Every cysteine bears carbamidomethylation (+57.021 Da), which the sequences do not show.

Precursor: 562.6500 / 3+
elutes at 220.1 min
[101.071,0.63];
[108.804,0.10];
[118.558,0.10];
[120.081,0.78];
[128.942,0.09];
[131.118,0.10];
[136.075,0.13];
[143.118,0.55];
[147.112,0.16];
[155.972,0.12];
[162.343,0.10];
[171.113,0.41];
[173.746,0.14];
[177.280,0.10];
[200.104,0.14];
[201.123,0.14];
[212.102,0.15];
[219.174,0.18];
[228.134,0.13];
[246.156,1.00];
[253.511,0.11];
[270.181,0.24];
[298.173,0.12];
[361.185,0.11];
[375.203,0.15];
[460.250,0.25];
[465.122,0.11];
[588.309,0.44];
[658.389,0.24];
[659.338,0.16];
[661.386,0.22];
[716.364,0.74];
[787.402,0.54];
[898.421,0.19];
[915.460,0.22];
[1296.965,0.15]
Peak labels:
246.156  y2
120.081  F immonium
716.364  y7
101.071  Q immonium
143.118  a2
787.402  y8
588.309  y5
171.113  b2
460.250  y4
658.389  b6
270.181  b3
915.460  y9
659.338  y6
375.203  internal VQF
200.104  internal QA
228.134  internal VQ
361.185  y3
Peptide: GLVQFLLQAGAQVDAR, probability 0.99
Precursor mass error: +1.3 ppm
Intensity explained: 73%
Protein match: NF-kappa-B inhibitor epsilon (NFKBIE, O00221)
Organism: Homo sapiens
Measured neutral mass: 1684.928 Da
Order not shown by the fragments: G1-L2, Q4-L6, A15-R16

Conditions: Organism(s): Homo sapiens. Recorded for this sample: material: formalin-fixed paraffin-embedded tumor tissue; clinical group: diffuse large B-cell lymphoma; mixed: patient tumor and super-SILAC cell line standard; extract: tryptic peptides, strong anion exchange fractionation. Protease: trypsin. Fragmentation technique: HCD.